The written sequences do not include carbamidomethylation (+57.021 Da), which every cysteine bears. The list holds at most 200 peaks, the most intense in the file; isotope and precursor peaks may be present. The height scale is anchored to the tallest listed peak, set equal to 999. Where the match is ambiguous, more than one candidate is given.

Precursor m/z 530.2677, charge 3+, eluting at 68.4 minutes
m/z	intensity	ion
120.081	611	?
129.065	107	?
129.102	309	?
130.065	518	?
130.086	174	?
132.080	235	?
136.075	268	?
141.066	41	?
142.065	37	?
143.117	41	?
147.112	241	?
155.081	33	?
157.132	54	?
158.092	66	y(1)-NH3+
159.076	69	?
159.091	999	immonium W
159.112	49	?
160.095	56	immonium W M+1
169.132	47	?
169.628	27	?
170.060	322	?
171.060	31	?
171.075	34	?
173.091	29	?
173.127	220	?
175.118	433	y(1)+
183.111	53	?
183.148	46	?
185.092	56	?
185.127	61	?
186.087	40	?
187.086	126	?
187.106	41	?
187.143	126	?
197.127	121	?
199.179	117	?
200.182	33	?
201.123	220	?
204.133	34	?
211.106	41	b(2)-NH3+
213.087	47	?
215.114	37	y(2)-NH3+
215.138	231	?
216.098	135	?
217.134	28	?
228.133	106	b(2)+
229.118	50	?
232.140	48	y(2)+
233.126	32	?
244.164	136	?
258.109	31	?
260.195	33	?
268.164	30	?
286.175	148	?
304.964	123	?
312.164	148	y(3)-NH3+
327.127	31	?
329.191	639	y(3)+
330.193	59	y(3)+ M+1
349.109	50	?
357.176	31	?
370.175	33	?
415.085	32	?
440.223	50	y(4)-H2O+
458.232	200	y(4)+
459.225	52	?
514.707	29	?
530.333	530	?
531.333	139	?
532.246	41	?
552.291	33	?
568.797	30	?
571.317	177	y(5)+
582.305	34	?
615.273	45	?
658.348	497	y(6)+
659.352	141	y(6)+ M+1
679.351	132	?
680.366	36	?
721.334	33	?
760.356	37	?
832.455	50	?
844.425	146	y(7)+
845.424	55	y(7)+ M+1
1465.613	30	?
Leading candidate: INTESSLWSLEPGR
Reliability: 0.99
PTMs: none; Bond coverage: 8 of 13; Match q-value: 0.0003; Protein match: NudC domain-containing protein 3 (Nudcd3, Q8R1N4); Observed mass: 1587.781 Da

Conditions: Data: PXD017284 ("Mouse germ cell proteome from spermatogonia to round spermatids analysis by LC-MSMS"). The origin of the sample is Mus musculus. The sample: material: male germ cells; fraction: fraction 2. The peptides come from proteins digested with trypsin. Spectra from Q Exactive HF, fragmentation method HCD.